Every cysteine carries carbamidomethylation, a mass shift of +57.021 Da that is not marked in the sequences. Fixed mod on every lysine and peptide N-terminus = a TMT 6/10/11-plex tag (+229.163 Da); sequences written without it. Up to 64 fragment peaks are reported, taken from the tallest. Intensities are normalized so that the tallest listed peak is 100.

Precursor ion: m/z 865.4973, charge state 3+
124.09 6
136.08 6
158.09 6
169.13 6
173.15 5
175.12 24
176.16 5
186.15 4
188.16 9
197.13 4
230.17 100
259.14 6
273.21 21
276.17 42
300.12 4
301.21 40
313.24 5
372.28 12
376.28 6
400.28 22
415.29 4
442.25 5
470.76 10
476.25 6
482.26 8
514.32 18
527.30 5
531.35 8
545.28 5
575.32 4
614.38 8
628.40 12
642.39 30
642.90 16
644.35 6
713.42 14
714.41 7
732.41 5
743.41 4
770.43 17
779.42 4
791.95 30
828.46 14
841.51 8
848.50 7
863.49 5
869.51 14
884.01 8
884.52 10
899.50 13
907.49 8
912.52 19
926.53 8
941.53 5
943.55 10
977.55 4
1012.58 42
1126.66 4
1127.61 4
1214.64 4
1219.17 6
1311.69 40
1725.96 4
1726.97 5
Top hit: AVNQAGVGKPSDLAGPVVAETR (0.99)
Modified residues: only the fixed ones | Precursor error: +4.1 ppm | Matched intensity: 74% | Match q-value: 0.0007 | Protein match: Myomesin-1 (Myom1, Q62234) | Position in protein: 1099-1120
Peaks accounted for:
158.09  y1-NH3
169.13  internal PV-CO
175.12  y1
197.13  internal PV
230.17  intact tag
259.14  y2-NH3
273.21  a1
276.17  y2
300.12  internal PSD
301.21  b1
372.28  a2
400.28  b2
415.29  internal GK
476.25  y4
514.32  b3
575.32  y5
713.42  b5
770.43  b6
791.95  b12++
828.46  y8
841.51  a7
848.50  b13++
863.49  y15++
869.51  b7
884.01  b14++
884.52  b14++ isotope
899.50  y9
912.52  b15++
926.53  b8
941.53  y17++
1012.58  y10
1127.61  y11
1214.64  y12
1311.69  y13
1725.96  y15
1726.97  y15 isotope

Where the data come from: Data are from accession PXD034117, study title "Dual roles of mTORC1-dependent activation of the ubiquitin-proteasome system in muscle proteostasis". Taxonomy: Mus musculus. Peptides were generated by digestion with trypsin. The mass spectrometer was Q Exactive HF.